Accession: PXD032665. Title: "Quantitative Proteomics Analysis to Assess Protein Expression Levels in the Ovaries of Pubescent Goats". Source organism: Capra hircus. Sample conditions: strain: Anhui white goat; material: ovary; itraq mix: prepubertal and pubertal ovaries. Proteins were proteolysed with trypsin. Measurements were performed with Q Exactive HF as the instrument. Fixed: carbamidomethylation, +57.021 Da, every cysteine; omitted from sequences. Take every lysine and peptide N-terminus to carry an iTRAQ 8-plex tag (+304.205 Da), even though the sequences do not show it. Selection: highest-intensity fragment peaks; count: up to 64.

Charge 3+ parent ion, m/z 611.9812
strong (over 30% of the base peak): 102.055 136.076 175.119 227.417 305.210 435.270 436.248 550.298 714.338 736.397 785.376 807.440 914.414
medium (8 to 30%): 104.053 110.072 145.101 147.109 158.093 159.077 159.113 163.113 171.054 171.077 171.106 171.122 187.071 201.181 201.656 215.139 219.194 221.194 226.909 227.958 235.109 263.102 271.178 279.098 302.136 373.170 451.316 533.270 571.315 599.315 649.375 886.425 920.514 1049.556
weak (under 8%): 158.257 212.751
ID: MYN(+0.98)AELASVDFLR (confidence 99%)
Mods: deamidation on N3; Calculated mass: 1832.9285 Da; Error: -3.7 ppm; Residues the ladder does not order: F11-L12
Identified fragments:
102.055,Imm-E
104.053,Imm-M
136.076,Imm-Y
158.093,y1-NH3
159.077,int. AS
175.119,y1
187.071,int. N(+0.98)A
235.109,int. DF-CO
263.102,int. DF
271.178,y2-NH3
279.098,int. YN(+0.98)
302.136,int. SVD
305.210,whole tag
373.170,int. ASVD
435.270,y3
436.248,b1
533.270,y4-NH3
550.298,y4
571.315,a2
599.315,b2
649.375,y5
714.338,b3
736.397,y6
785.376,b4
807.440,y7
886.425,a5
914.414,b5
920.514,y8
1049.556,y9